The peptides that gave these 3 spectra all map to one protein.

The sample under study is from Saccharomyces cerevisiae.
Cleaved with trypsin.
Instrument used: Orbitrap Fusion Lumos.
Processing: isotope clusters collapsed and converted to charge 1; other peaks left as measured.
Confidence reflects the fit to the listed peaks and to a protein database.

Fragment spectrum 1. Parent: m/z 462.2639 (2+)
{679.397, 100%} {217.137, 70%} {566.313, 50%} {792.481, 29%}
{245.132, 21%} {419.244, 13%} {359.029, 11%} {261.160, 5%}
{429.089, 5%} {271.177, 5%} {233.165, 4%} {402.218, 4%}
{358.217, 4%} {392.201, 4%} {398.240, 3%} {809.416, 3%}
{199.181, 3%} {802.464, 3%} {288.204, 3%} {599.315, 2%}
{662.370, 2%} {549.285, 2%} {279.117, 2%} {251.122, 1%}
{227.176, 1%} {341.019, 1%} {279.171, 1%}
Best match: MLLFMIR [high]
Explained peaks: y2 at 288.204, y3 at 419.244, y4 at 566.313, y5 at 679.397, y6 at 792.481, b2 at 245.132, b3 at 358.217, y2-NH3 at 271.177, y3-NH3 at 402.218, y4-NH3 at 549.285, y5-NH3 at 662.370, a2 at 217.137, internal LL-CO at 199.181, internal LL at 227.176, internal LF-CO at 233.165, internal FM-CO at 251.122, internal LF at 261.160, internal FM at 279.117, internal LFM at 392.201

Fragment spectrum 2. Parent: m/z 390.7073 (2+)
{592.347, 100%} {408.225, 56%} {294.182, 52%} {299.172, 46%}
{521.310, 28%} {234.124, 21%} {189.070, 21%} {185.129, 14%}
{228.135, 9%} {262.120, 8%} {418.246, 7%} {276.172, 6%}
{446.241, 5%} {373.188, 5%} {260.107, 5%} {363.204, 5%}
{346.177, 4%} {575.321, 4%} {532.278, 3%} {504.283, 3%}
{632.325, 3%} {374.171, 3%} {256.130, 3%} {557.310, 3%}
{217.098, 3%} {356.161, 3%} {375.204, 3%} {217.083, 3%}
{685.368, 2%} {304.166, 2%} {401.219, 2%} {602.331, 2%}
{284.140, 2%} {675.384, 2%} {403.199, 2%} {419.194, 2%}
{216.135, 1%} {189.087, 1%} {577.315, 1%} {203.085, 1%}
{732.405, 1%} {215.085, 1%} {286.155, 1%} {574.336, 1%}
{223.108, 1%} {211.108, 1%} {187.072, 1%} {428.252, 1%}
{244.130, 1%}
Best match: GMAINFK [high]
Explained peaks: y2 at 294.182, y3 at 408.225, y4 at 521.310, y5 at 592.347, b2 at 189.070, b3 at 260.107, b4 at 373.188, y2-H2O at 276.172, y4-NH3 at 504.283, y5-NH3 at 575.321, internal AI at 185.129, internal MA at 203.085, internal IN at 228.135, internal NF-CO at 234.124, internal NF at 262.120, internal AIN at 299.172, internal INF at 375.204, internal AINF at 446.241

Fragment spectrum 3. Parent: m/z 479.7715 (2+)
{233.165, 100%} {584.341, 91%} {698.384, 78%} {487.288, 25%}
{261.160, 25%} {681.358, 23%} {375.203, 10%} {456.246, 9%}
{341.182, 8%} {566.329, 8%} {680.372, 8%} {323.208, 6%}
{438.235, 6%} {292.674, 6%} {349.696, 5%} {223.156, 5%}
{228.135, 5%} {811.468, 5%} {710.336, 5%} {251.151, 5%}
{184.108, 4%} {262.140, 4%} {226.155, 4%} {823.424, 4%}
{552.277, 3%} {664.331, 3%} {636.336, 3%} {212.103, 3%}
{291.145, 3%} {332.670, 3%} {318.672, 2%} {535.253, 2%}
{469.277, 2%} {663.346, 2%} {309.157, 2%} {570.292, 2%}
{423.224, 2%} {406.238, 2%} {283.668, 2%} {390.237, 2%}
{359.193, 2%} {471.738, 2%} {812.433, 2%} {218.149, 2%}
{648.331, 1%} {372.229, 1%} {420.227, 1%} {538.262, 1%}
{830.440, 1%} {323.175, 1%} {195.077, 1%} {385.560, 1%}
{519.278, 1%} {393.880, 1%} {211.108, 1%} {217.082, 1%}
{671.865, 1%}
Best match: FINPPKDK [high]
Explained peaks: y2 at 262.140, y3 at 390.237, y4 at 487.288, y5 at 584.341, y5^2 at 292.674, y6 at 698.384, y6^2 at 349.696, y7 at 811.468, y7^2 at 406.238, b2 at 261.160, b3 at 375.203, b7 at 812.433, y3-H2O at 372.229, y4-H2O at 469.277, y5-H2O at 566.329, y5-H2O^2 at 283.668, y6-NH3 at 681.358, y6-NH3^2 at 341.182, b5-NH3 at 552.277, b6-NH3 at 680.372, a2 at 233.165, internal NP-CO at 184.108, internal NP at 212.103, internal PK at 226.155, internal IN at 228.135, internal NPP at 309.157, internal PPK at 323.208, internal PPKD at 438.235

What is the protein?
DNA-directed RNA polymerase I subunit RPA135 (RPA135, P22138).

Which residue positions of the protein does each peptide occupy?
FINPPKDK (25-32), MLLFMIR (373-379), GMAINFK (435-441).

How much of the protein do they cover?
Coverage = 22/1203 residues = 2%.